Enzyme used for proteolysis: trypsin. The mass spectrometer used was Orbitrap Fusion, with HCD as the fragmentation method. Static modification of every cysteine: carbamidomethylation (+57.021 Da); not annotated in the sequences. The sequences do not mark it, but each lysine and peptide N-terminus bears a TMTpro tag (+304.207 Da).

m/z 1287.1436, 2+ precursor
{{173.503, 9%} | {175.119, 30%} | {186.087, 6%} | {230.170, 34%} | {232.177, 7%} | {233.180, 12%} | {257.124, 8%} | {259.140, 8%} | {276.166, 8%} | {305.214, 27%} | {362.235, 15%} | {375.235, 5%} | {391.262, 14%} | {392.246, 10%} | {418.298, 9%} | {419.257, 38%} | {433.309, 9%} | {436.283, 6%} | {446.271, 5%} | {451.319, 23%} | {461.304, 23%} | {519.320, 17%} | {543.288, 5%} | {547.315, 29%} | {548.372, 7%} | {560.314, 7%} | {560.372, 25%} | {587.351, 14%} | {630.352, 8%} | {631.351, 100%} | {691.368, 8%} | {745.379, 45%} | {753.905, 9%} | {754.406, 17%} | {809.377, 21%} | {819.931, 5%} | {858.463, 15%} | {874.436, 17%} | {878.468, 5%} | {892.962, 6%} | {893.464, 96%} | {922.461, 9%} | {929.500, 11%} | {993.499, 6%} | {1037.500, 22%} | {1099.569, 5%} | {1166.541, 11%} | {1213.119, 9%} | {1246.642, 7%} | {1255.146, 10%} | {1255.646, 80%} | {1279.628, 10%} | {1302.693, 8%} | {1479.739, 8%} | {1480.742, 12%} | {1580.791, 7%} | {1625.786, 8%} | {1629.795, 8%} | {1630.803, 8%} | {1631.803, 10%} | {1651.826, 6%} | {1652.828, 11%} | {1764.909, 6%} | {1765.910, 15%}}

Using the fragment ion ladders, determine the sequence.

The neutral mass is 2572.273 Da for the 2+ precursor at m/z 1287.1436.

Starting from water plus a proton (19.018), the y series reads from the C-terminus:
y1 175.119: +156.101 = R
y2 276.166: +101.047 = T
y3 375.235: +99.069 = V
y4 446.271: +71.036 = A
y5 560.314: +114.043 = N
y6 631.351: +71.037 = A
y? 874.436: +243.085 = tentatively D + Q, or E + N, or G + W, order unknown
y? 1037.500: +163.064 = Y
y? 1166.541: +129.041 = E
y? 1279.628: +113.087 = L/I
y? 1479.739: +200.111 = tentatively L/I + S, or T + V, order unknown
y? 1580.791: +101.052 = T
y? 1651.826: +71.035 = A
y? 1764.909: +113.083 = L/I
Final y -> MH+: 808.37 = a gap, not read here

Stepping through the b ions from the N-terminus, beginning from a proton (1.007):
b1 419.257: +418.250 = N with the terminal +304.21
b2 547.315: +128.058 = Q
b4 809.377: +262.062 = tentatively D + M(+15.99), or M + M, order unknown
b5 922.461: +113.084 = L/I
b6 993.499: +71.038 = A

Putting the steps together: NQ{262.062}LAT{200.111}LEY{243.085}ANAVTR. This is not a full sequence. L = Leu or Ile.

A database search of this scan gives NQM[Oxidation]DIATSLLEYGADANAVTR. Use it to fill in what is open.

262.062: M[Oxidation]D, 262.062 by calculation
200.111: SL, 200.116 by calculation
243.085: GAD, 243.086 by calculation
Total: 2572.276 Da calculated, 2572.273 Da from the precursor.

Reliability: 99%
Ions assigned: {"y1": 175.119, "internal ANA": 257.124, "y2-NH3": 259.140, "y2": 276.166, "intact tag": 305.214, "y3": 375.235, "a1": 391.262, "b1": 419.257, "y4": 446.271, "a2": 519.320, "y5-NH3": 543.288, "b2": 547.315, "y5": 560.314, "b3-CH4SO": 630.352, "y6": 631.351, "b4-CH4SO": 745.379, "b4": 809.377, "b5-CH4SO": 858.463, "y9": 874.436, "b5": 922.461, "b6-CH4SO": 929.500, "b6": 993.499, "y10": 1037.500, "y11": 1166.541, "p-CH4SO^2+": 1255.146, "y12": 1279.628, "y14": 1479.739, "y14 M+1": 1480.742, "y15": 1580.791, "y16": 1651.826, "y16 M+1": 1652.828, "y17": 1764.909}